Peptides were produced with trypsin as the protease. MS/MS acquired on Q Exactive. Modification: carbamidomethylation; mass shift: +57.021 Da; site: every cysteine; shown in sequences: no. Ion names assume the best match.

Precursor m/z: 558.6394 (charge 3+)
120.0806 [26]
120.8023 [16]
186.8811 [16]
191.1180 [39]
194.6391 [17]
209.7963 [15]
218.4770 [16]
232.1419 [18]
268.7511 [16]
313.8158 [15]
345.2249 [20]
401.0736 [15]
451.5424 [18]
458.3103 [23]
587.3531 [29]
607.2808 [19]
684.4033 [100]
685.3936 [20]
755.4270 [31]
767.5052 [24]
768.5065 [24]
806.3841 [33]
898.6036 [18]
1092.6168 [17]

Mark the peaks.
232.14 y2 +GR
345.22 y3 +L
458.31 y4 +I
587.35 y5 +E
684.40 y6 +P
755.43 y7 +A
607.28 b6
806.38 b9 +AGA
191.12 a2
120.08 Imm-F

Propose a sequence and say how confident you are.
1. FAM[+15.9949]LGAAGAIAPEILGR (very strong, 99%)

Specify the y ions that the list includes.
y2, y3, y4, y5, y6 and y7.